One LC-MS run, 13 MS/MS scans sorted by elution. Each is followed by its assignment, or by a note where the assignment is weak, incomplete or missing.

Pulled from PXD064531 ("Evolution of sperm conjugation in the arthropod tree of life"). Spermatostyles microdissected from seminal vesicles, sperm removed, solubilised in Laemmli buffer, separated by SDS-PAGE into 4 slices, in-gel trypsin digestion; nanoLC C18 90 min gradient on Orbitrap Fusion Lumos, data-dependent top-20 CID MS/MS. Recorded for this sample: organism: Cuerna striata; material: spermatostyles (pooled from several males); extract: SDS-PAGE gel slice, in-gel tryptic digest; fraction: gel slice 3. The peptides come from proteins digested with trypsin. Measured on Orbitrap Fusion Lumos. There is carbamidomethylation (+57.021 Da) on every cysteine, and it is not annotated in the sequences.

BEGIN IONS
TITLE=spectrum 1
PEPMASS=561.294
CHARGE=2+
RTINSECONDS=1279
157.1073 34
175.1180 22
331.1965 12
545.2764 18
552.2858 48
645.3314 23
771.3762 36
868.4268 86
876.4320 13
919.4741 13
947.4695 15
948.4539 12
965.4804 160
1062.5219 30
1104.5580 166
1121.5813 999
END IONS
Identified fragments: no ion series assigned
Top candidate: unidentified

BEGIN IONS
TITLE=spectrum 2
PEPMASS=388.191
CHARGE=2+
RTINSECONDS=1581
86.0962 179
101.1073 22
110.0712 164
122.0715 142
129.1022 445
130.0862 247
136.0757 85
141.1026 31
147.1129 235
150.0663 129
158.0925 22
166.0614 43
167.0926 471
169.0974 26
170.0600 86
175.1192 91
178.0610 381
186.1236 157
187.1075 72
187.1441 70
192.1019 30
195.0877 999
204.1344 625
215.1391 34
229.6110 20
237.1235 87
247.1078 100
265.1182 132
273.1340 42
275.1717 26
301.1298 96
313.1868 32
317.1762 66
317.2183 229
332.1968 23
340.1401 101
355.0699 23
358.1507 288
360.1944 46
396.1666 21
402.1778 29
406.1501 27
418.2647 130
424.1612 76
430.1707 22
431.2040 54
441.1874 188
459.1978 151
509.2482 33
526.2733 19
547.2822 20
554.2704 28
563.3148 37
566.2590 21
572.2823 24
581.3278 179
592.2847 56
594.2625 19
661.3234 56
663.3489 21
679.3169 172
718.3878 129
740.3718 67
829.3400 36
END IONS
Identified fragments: 147.1129 -> y1 +K, 204.1344 -> y2 +G, 275.1717 -> y3 +A, 430.1707 -> b3 +WEN, 129.1022 -> y1-H2O, 130.0862 -> y1-NH3, 186.1236 -> y2-H2O, 187.1075 -> y2-NH3, 402.1778 -> a3, 101.1073 -> immonium K
Top candidate: WENAAGK [0.55]
Likely interfering peptide: GHYTIGK, 2+, precursor 388.21. Ions: 195.0877 -> b2, 317.2183 -> y3, 358.1507 -> b3, 418.2647 -> y4, 459.1978 -> b4, 572.2823 -> b5, 581.3278 -> y5, 718.3878 -> y6

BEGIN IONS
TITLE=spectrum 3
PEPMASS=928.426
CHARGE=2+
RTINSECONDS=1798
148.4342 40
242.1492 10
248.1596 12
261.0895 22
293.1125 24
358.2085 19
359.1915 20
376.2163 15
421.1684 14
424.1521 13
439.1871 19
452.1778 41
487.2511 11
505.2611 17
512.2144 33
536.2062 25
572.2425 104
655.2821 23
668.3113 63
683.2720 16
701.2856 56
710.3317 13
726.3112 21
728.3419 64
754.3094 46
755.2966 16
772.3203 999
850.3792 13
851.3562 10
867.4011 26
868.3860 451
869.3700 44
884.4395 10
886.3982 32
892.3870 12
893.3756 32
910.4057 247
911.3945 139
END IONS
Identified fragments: no ion series assigned
Top candidate: unidentified

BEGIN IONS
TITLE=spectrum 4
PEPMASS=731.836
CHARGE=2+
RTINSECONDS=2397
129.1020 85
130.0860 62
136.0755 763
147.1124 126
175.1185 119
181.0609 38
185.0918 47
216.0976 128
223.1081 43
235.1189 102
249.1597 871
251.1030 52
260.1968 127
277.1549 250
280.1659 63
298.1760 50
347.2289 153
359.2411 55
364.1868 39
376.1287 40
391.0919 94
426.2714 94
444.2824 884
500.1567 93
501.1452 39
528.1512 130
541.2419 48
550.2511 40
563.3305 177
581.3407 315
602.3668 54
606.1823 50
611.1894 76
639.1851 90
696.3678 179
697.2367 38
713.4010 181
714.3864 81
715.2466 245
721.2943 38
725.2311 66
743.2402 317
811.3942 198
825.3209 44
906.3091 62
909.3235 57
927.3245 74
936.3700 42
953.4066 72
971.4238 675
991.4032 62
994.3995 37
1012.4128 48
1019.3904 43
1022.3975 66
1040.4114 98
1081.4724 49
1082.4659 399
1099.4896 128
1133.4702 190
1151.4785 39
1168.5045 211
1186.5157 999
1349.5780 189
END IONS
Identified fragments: no ion series assigned
Top candidate: unknown

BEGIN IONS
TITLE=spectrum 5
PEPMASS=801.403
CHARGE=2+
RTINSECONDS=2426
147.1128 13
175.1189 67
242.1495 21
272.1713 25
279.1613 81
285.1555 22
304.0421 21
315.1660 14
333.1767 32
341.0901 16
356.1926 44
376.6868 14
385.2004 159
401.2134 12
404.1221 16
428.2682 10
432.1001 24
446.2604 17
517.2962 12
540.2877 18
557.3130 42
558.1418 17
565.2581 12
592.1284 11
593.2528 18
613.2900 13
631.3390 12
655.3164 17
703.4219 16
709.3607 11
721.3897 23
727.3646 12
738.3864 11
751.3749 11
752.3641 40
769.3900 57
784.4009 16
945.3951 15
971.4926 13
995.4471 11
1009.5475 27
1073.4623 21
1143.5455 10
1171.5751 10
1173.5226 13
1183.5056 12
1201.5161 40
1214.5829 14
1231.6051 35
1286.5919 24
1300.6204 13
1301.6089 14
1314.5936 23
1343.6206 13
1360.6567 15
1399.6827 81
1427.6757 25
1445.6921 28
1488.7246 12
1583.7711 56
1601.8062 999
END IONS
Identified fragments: no ion series assigned
Top candidate: no reliable match

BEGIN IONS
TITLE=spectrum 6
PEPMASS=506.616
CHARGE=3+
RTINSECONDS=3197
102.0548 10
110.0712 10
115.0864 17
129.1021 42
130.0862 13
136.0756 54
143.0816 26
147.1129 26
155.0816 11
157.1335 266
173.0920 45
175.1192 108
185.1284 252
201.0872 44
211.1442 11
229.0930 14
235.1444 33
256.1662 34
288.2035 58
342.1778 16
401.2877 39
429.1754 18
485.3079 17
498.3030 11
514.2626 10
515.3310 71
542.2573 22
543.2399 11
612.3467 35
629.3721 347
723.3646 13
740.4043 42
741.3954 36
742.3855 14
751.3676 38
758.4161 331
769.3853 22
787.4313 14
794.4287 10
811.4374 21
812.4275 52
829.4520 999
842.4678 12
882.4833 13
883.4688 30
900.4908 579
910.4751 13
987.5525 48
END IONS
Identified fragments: no ion series assigned
Top candidate: not identified
Part of the spectrum fits: LAAENNLLR, 2+, precursor 507.29. Ions: 175.1192 -> y1, 185.1284 -> b2, 256.1662 -> b3, 288.2035 -> y2, 401.2877 -> y3, 515.3310 -> y4, 629.3721 -> y5, 758.4161 -> y6, 829.4520 -> y7, 900.4908 -> y8

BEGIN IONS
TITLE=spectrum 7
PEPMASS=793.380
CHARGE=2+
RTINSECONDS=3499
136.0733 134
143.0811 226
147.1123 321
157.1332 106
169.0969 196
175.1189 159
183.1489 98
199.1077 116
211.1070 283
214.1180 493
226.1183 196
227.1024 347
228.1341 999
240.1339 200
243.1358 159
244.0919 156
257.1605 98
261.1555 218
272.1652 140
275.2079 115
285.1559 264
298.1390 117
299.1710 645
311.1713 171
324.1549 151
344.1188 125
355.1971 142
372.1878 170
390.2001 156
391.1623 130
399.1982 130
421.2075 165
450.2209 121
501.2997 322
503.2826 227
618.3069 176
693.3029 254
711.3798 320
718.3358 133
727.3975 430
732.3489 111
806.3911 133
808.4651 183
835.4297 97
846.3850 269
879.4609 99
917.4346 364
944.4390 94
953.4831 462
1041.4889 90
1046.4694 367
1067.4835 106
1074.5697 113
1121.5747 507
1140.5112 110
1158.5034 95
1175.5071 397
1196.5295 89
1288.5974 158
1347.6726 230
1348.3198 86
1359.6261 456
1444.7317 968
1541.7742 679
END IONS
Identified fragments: no ion series assigned
Top candidate: unassigned
Part of the spectrum fits: VQALEEANNDLENK, 2+, precursor 793.89. Ions: 147.1123 -> y1, 228.1341 -> b2, 261.1555 -> y2, 299.1710 -> b3, 390.2001 -> y3, 503.2826 -> y4, 618.3069 -> y5, 732.3489 -> y6, 917.4346 -> y8, 1046.4694 -> y9, 1288.5974 -> y11

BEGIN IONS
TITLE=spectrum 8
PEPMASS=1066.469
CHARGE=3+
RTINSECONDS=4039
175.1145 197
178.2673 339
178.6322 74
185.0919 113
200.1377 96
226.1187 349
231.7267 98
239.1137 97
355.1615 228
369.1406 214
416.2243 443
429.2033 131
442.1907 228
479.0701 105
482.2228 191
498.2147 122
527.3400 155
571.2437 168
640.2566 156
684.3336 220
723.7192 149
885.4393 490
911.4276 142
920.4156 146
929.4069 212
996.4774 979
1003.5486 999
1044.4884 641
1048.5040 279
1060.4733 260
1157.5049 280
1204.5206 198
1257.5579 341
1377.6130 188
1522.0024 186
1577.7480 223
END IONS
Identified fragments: no ion series assigned
Top candidate: no reliable match

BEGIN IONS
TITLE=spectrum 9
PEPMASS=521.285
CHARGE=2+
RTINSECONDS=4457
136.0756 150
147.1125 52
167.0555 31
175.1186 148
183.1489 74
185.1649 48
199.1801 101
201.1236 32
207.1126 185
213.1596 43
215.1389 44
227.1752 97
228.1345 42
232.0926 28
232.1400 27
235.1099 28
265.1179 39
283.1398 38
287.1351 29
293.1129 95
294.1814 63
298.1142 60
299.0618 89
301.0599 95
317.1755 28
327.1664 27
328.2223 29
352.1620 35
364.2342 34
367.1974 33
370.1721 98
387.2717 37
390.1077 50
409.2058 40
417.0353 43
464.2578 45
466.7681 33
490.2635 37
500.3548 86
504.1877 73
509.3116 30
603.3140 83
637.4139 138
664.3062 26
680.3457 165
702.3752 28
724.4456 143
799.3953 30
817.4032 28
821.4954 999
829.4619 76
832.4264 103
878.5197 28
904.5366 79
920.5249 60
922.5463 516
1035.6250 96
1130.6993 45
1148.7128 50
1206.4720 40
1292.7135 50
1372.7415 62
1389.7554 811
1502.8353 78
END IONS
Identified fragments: no ion series assigned
Top candidate: none found
Part of the spectrum fits: GGNSVLLTPSHLVLR, 3+, precursor 521.64. Ions: 175.1186 -> y1, 387.2717 -> y3, 500.3548 -> y4, 637.4139 -> y5, 724.4456 -> y6, 821.4954 -> y7, 922.5463 -> y8, 1035.6250 -> y9, 1148.7128 -> y10

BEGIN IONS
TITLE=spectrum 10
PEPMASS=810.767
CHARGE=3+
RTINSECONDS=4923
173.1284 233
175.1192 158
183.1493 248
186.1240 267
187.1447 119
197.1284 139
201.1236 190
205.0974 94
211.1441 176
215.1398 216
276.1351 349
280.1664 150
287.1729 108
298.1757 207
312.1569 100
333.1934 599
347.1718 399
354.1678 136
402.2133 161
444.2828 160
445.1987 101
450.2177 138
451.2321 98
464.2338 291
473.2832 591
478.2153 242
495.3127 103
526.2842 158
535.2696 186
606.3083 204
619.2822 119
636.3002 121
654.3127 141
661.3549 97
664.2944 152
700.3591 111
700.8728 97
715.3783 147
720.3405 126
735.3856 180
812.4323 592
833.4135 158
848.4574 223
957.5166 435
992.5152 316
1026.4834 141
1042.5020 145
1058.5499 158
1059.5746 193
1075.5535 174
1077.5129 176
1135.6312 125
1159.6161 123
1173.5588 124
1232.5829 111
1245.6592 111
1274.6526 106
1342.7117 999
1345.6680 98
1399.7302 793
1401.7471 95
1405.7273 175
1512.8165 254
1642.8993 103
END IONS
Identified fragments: no ion series assigned
Top candidate: unknown

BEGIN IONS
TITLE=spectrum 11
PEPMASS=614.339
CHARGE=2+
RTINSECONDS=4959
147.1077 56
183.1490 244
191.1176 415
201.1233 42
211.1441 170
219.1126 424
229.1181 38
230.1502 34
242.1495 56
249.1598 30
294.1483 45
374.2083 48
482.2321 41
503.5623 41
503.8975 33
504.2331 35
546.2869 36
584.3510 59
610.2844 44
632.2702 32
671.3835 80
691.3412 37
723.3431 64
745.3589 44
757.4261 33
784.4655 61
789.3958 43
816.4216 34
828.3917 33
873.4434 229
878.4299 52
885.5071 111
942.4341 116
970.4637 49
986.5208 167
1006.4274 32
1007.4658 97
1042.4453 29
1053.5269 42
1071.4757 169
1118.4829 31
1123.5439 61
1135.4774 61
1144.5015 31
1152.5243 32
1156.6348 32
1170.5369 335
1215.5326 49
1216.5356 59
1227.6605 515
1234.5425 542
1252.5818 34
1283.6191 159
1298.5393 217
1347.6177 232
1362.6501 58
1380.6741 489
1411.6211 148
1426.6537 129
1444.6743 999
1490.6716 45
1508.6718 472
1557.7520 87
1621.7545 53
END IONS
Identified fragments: no ion series assigned
Top candidate: none found

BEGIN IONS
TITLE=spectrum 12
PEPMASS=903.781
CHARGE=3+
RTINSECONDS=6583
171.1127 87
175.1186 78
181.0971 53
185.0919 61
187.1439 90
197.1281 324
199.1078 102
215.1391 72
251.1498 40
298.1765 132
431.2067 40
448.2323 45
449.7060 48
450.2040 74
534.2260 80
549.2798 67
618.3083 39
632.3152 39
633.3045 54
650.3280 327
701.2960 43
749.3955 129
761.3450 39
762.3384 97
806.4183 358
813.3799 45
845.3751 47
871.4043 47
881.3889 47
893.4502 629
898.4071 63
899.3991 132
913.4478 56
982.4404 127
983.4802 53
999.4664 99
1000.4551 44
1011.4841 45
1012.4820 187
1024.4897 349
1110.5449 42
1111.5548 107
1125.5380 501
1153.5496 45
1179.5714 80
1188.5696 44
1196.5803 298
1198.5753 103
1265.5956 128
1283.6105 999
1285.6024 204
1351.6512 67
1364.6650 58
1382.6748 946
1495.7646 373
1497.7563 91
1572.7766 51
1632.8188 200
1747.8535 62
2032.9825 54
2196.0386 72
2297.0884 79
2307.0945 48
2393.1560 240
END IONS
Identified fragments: 175.1186 -> y1 +R, 448.2323 -> y3 +CL, 549.2798 -> y4 +T, 650.3280 -> y5 +T, 749.3955 -> y6 +V, 806.4183 -> y7 +G, 893.4502 -> y8 +S, 1024.4897 -> y9 +M, 1125.5380 -> y10 +T, 1196.5803 -> y11 +A, 1283.6105 -> y12 +S, 1382.6748 -> y13 +V, 1495.7646 -> y14 +L, 1632.8188 -> y15 +H, 2393.1560 -> y22, 215.1391 -> b2 +LT, 431.2067 -> y3-NH3, 632.3152 -> y5-H2O, 633.3045 -> y5-NH3, 1265.5956 -> y12-H2O, 1364.6650 -> y13-H2O, 1188.5696 -> y22-NH3++, 197.1281 -> b2-H2O, 298.1765 -> b3-H2O, 187.1439 -> a2, 171.1127 -> int(TP-CO), 181.0971 -> int(TP-H2O), 199.1078 -> int(TP), 251.1498 -> int(HL)
Top candidate: LTTPTYGDLNHLVSATMSGVTTCLR at M+1 [0.90]
Chemical formula: C115H190N32O39S2; Intensity explained: 73%

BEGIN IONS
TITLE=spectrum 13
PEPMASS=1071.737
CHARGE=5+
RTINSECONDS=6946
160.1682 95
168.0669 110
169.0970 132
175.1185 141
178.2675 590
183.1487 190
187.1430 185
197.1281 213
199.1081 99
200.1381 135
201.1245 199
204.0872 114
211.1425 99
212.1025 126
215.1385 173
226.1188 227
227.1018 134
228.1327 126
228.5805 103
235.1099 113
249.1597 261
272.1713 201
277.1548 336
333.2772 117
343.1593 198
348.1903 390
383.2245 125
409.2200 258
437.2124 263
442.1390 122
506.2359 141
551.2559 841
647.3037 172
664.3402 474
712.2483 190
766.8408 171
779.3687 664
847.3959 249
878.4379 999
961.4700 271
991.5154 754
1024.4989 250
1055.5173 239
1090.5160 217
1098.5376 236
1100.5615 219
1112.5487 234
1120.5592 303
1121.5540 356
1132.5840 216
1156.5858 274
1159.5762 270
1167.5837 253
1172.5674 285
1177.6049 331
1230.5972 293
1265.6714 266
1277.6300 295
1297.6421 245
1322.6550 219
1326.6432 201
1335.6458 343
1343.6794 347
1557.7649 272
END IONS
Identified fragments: no ion series assigned
Top candidate: unknown